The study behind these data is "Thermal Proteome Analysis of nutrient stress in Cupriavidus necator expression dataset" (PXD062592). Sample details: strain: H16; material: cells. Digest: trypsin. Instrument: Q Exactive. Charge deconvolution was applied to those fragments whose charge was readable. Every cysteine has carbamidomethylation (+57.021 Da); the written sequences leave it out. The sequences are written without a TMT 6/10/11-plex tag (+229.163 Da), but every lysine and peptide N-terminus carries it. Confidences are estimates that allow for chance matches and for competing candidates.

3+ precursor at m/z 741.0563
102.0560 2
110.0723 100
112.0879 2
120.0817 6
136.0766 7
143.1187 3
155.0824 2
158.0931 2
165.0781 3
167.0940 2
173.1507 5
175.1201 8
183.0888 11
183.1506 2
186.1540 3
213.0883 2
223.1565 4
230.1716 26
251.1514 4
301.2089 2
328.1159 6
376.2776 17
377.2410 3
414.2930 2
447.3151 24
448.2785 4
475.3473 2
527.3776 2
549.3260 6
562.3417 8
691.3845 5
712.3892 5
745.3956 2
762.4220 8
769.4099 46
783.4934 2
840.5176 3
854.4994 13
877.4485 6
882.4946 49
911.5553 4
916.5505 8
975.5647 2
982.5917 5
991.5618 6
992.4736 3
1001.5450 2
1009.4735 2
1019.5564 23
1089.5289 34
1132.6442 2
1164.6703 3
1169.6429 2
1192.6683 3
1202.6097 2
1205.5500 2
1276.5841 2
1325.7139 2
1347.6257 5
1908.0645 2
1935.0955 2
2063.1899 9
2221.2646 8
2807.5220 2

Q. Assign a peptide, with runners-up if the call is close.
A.
#1 FATYGIHLPDDAEDAK [99%]

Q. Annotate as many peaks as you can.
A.
| m/z | ion |
|---|---|
| 102.06 | immonium E |
| 110.07 | immonium H |
| 120.08 | immonium F |
| 136.08 | immonium Y |
| 213.09 | internal PD |
| 223.16 | internal IH-CO |
| 230.17 | whole tag |
| 251.15 | internal IH |
| 328.12 | internal PDD |
| 376.28 | y1 |
| 377.24 | b1 |
| 447.32 | y2 |
| 448.28 | b2 |
| 549.33 | b3 |
| 562.34 | y3 |
| 691.38 | y4 |
| 712.39 | b4 |
| 745.40 | y5-NH3 |
| 762.42 | y5 |
| 769.41 | b5 |
| 854.50 | a6 |
| 877.45 | y6 |
| 882.49 | b6 |
| 991.56 | a7 |
| 992.47 | y7 |
| 1001.55 | b7-H2O |
| 1019.56 | b7 |
| 1089.53 | y8 |
| 1132.64 | b8 |
| 1202.61 | y9 |

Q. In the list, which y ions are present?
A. y1, y2, y3, y4, y5, y6, y7, y8 and y9.

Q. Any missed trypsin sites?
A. It has none.